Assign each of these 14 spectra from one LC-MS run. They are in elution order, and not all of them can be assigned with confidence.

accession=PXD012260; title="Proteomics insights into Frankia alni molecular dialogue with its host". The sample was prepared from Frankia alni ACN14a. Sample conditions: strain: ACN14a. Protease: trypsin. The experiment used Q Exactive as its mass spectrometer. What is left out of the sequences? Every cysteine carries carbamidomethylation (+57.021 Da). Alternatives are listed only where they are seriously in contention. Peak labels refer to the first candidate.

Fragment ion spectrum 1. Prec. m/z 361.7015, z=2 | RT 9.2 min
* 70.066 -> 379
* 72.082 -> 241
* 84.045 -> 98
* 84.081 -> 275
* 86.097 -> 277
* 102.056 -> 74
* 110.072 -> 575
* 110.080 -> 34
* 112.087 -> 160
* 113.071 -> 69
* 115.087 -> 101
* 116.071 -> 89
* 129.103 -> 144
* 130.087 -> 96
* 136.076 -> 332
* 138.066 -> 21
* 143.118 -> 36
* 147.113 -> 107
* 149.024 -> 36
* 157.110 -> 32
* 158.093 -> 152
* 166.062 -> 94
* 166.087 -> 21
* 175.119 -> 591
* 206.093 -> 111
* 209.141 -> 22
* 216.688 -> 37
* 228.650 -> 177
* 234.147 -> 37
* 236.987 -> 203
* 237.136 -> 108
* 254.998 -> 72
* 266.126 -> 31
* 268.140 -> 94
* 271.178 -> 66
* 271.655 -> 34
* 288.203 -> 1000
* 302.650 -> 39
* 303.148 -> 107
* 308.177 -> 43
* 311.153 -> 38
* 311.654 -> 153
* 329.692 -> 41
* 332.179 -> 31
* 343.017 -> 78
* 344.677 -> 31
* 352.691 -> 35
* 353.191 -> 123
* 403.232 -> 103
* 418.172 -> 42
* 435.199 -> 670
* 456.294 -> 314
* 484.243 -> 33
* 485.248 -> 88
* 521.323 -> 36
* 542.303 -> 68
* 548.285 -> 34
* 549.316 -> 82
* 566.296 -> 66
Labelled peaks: no assignments
Best hit: not identified

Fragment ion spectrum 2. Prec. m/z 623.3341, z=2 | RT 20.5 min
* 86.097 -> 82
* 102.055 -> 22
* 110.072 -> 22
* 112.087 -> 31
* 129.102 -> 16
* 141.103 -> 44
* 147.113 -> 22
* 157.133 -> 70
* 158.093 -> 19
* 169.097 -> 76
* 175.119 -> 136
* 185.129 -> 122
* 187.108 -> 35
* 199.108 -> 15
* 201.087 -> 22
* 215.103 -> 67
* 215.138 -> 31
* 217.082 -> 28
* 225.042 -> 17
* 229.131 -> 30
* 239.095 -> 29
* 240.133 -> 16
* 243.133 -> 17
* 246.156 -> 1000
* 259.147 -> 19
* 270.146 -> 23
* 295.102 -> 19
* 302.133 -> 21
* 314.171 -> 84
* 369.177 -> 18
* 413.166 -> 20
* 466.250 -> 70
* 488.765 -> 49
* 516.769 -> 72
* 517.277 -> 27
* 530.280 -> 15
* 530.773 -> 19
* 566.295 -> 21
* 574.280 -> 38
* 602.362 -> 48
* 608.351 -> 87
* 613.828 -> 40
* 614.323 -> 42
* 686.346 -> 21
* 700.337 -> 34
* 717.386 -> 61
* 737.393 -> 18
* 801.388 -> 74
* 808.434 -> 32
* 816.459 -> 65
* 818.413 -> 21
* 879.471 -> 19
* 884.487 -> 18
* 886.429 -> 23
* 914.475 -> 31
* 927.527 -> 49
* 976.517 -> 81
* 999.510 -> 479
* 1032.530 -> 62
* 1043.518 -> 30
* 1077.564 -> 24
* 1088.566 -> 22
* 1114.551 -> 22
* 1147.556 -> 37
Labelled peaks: no assignments
Best hit: unidentified

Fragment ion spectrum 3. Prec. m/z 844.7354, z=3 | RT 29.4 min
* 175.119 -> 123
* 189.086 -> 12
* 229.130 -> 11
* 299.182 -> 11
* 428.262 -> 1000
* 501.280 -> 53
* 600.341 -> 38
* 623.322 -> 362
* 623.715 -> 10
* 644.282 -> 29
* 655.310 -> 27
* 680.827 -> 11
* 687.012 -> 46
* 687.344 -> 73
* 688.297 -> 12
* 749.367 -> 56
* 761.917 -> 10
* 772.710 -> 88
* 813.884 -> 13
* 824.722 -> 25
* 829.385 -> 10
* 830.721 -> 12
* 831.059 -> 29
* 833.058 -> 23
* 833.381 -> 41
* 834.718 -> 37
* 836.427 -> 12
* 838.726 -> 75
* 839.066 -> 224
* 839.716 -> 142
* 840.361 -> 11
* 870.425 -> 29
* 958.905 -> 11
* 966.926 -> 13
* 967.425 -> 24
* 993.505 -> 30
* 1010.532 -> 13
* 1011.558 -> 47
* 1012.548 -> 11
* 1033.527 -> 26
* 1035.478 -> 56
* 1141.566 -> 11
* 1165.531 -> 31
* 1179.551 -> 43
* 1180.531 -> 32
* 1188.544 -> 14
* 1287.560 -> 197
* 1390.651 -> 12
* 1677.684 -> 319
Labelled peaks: no assignments
Best hit: unidentified

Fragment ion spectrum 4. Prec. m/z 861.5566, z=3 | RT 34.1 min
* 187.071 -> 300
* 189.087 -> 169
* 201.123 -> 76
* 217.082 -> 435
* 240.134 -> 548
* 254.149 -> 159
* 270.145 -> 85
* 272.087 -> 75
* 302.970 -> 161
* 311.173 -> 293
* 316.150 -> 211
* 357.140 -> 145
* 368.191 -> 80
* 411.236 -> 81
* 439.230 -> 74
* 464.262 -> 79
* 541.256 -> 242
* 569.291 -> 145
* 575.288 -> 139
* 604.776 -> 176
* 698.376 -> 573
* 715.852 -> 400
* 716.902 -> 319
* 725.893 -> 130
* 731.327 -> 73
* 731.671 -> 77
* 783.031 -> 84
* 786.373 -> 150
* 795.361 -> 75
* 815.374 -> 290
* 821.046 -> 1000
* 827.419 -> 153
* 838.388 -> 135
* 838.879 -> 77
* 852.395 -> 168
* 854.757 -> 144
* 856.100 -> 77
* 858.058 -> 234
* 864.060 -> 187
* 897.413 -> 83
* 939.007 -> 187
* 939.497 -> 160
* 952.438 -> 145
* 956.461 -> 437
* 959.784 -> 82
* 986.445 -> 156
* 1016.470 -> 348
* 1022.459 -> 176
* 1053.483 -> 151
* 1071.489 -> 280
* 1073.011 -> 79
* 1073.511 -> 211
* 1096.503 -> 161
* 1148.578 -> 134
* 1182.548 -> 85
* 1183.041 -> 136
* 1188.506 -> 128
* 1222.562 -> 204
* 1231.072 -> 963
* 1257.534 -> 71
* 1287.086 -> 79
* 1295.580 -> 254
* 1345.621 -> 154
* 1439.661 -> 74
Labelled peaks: no assignments
Best hit: no reliable match

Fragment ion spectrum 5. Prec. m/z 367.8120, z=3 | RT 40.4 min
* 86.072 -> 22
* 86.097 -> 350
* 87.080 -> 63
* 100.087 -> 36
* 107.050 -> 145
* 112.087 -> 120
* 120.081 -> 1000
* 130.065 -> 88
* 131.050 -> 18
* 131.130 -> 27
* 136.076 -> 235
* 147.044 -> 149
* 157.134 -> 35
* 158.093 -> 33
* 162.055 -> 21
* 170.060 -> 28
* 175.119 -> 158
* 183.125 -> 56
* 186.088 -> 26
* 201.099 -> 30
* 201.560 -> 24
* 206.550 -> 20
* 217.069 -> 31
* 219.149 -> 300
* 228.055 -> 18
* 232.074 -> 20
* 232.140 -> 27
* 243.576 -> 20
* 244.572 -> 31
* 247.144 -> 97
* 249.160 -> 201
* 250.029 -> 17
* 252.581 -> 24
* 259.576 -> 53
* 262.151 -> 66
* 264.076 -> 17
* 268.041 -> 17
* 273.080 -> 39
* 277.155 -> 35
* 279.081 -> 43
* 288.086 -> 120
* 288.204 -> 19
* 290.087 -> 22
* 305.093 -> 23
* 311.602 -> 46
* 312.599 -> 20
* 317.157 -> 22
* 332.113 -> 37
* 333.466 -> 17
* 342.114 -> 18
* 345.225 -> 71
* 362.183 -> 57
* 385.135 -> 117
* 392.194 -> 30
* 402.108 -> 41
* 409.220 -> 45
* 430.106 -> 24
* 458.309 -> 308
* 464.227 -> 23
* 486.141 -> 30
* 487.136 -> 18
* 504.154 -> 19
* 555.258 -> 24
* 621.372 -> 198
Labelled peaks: no assignments
Best hit: unassigned

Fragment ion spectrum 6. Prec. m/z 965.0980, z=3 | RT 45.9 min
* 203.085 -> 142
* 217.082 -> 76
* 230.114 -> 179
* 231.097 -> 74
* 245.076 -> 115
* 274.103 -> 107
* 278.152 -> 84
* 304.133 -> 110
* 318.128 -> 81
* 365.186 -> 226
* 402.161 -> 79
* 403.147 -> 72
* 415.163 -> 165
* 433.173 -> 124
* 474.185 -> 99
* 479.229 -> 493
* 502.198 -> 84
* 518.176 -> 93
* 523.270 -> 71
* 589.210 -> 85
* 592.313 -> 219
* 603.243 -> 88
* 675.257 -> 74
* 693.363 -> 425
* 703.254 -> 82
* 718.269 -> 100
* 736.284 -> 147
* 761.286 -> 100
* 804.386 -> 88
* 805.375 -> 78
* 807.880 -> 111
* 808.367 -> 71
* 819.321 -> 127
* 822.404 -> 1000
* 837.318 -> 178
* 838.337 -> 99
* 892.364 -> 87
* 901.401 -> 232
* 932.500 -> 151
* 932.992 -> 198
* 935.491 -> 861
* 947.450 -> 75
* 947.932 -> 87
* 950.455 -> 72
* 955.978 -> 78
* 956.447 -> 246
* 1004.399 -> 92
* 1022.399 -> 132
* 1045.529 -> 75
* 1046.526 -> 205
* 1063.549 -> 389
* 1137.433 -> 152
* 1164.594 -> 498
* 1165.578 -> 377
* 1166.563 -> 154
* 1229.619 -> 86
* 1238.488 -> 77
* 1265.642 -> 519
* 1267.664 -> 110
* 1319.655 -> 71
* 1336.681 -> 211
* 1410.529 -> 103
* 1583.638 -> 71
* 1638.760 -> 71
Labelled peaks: no assignments
Best hit: not identified

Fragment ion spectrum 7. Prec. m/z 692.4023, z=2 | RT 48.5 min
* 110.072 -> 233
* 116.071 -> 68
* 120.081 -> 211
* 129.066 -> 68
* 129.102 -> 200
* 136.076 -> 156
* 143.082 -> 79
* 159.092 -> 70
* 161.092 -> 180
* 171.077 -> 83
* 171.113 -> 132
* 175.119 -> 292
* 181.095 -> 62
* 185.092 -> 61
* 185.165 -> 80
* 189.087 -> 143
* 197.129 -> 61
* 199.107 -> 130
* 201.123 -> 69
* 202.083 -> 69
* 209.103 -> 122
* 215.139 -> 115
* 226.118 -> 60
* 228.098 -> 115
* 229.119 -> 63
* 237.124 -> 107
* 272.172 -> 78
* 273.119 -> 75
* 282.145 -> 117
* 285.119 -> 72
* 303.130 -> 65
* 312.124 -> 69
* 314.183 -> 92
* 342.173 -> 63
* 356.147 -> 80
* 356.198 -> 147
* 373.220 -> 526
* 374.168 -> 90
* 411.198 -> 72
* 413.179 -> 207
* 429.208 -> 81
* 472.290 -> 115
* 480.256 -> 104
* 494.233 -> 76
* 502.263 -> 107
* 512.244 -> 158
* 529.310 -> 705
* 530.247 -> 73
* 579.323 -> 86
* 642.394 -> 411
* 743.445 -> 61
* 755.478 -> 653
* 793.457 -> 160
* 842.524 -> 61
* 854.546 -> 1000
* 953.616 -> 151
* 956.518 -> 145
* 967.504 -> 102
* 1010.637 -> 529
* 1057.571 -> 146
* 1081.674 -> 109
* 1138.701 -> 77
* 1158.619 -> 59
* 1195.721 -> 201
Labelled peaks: no assignments
Best hit: unassigned

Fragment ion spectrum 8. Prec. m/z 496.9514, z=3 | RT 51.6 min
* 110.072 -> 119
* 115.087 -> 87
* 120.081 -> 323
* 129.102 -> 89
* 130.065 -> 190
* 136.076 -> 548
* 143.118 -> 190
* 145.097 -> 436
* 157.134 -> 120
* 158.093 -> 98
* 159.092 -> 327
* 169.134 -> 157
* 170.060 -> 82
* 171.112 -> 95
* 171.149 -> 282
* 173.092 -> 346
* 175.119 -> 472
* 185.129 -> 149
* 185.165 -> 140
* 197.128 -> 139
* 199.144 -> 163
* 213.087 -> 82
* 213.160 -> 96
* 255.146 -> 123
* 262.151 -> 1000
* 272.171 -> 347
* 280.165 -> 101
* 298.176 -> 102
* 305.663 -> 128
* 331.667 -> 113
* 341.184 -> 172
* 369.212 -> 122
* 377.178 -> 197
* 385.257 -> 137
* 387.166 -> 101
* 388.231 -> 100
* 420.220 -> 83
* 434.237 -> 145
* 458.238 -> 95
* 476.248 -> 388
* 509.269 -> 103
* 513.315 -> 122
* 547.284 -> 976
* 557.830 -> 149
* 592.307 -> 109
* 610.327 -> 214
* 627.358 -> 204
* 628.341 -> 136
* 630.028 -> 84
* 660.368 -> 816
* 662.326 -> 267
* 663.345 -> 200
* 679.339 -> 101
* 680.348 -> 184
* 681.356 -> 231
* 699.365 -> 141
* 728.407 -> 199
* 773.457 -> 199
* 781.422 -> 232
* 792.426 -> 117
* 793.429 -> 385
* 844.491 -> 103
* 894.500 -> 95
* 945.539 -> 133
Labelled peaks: no assignments
Best hit: not identified

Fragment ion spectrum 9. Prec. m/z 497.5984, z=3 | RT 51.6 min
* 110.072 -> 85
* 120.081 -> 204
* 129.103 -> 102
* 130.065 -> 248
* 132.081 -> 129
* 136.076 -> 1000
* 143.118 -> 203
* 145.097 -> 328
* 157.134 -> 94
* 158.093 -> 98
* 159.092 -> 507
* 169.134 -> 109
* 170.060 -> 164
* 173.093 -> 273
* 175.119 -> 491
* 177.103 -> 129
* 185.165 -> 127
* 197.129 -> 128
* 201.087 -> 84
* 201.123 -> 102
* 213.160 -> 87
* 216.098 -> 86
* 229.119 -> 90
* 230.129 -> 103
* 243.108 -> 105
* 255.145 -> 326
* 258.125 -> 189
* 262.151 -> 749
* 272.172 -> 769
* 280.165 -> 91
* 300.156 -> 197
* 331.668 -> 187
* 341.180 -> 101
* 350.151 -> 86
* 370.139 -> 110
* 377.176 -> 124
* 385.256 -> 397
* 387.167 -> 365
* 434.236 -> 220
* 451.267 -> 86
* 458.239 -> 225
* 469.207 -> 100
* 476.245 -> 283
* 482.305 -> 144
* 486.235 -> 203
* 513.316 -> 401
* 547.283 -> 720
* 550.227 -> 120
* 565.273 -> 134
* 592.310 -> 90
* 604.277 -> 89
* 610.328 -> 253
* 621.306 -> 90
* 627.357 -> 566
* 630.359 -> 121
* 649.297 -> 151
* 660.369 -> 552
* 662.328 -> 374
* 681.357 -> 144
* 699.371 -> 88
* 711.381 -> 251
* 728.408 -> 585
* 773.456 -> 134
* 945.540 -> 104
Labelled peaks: no assignments
Best hit: no confident match

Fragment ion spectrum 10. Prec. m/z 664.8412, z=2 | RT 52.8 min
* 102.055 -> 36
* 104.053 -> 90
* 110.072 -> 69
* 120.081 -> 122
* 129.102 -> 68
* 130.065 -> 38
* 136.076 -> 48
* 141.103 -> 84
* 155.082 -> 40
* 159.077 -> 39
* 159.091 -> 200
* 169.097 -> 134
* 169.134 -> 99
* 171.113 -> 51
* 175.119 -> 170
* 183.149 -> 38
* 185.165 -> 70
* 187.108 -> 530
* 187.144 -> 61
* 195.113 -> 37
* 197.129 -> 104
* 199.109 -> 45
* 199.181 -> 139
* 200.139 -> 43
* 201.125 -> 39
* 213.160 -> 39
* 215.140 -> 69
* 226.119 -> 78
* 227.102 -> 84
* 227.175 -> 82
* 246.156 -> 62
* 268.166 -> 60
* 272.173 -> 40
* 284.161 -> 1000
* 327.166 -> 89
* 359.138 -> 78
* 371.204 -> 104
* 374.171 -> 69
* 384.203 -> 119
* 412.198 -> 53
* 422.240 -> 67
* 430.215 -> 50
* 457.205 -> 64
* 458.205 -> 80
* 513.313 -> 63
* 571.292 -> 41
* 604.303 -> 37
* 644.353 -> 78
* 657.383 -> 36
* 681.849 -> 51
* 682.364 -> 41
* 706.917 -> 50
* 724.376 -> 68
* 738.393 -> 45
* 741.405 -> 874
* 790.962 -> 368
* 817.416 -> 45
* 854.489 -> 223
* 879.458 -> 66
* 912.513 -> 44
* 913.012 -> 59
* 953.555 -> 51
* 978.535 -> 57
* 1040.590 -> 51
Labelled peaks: no assignments
Best hit: no peptide assigned

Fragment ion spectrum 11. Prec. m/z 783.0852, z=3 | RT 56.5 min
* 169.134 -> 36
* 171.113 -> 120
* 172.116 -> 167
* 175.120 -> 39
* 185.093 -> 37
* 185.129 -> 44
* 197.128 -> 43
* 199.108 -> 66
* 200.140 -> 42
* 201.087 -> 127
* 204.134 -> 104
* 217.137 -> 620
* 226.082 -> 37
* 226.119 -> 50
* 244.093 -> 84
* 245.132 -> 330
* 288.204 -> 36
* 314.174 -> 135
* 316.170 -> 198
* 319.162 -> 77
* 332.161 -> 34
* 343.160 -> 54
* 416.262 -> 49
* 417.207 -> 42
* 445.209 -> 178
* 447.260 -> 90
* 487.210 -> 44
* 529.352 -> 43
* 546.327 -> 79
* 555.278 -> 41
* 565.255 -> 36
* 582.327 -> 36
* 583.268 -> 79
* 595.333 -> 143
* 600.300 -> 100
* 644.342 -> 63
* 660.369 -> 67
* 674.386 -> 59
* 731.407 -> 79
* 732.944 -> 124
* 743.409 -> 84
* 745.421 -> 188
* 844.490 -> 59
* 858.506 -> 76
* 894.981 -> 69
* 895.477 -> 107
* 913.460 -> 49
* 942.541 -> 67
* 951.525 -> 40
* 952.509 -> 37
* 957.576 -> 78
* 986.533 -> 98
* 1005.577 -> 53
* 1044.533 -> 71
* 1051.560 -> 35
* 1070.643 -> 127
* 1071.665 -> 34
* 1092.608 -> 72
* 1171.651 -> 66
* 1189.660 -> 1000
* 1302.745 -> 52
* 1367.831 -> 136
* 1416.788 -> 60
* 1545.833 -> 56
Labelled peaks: no assignments
Best hit: no confident match
A peptide near this m/z would explain some peaks: MLAEIGSVENIPSFIAQVKDGK [z=3] - 204.134 (y2), 245.132 (b2), 316.170 (b3), 319.162 (y3), 445.209 (b4), 447.260 (y4), 546.327 (y5), 674.386 (y6), 745.421 (y7), 858.506 (y8), 1005.577 (y9), 1092.608 (y10), 1189.660 (y11), 1302.745 (y12), 1416.788 (y13), 1545.833 (y14)

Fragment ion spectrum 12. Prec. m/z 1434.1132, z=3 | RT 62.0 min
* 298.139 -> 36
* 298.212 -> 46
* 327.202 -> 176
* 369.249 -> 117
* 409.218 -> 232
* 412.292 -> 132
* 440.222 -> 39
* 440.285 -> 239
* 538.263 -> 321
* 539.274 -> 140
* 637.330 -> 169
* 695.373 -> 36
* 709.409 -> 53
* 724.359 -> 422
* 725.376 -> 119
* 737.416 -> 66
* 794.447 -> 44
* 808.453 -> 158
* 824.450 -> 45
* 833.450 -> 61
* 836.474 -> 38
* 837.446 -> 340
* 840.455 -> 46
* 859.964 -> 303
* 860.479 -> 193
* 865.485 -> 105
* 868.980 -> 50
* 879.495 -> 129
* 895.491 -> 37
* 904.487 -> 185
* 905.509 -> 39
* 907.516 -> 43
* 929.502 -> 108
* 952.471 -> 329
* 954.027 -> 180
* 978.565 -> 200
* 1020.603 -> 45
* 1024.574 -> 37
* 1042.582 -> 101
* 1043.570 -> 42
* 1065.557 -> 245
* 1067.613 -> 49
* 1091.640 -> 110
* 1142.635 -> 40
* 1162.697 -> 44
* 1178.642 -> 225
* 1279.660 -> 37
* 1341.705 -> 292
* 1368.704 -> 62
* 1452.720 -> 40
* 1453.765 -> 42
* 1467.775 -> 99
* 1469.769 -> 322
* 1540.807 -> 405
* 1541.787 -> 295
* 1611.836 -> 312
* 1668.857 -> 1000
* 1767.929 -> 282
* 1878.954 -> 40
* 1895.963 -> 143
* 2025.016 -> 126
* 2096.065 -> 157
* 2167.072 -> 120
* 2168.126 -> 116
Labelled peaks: no assignments
Best hit: unknown

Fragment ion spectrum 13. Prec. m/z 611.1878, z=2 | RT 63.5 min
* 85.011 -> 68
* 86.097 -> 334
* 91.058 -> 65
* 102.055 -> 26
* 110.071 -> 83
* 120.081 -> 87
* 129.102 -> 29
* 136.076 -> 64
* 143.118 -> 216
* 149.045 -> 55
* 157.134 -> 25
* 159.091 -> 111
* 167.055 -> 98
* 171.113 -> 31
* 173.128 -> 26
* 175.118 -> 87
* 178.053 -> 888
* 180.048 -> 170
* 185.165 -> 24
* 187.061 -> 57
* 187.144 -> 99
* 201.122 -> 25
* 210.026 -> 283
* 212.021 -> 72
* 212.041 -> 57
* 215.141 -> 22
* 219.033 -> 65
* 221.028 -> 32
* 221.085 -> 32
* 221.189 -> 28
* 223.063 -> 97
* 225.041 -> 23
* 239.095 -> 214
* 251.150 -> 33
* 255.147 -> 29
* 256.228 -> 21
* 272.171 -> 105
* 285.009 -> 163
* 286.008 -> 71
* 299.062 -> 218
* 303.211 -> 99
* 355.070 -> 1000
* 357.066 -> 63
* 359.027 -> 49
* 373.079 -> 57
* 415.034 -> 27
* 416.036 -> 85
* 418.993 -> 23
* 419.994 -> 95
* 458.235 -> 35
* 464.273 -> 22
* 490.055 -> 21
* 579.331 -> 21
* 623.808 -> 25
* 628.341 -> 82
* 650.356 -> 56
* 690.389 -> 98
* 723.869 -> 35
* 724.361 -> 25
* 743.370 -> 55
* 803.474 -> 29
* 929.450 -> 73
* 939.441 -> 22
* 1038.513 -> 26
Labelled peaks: no assignments
Best hit: none found

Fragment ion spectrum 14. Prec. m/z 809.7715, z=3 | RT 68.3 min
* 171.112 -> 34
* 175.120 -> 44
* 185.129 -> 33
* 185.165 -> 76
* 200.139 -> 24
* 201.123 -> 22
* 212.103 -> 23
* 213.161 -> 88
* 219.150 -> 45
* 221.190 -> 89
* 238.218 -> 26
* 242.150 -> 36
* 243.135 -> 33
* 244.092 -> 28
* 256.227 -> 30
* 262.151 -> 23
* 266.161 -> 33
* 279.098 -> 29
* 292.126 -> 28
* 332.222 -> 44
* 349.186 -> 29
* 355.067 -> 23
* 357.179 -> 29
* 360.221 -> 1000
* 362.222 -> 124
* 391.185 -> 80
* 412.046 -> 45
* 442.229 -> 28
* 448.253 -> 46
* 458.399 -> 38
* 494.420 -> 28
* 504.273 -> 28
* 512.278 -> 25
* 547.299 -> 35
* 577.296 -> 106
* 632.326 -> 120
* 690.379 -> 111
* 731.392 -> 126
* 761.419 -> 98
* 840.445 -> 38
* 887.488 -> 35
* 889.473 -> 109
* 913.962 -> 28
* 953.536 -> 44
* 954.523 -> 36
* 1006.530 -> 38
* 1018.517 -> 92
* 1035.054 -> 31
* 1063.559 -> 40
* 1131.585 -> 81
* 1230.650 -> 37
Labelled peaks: no assignments
Best hit: no confident match
A peptide near this m/z would explain some peaks: LGIEAAVEAVSAALLEQAIEVSSR [z=3] - 171.112 (b2), 175.120 (y1), 262.151 (y2), 349.186 (y3), 448.253 (y4), 577.296 (y5), 690.379 (y6), 761.419 (y7), 889.473 (y8), 953.536 (b10), 1018.517 (y9)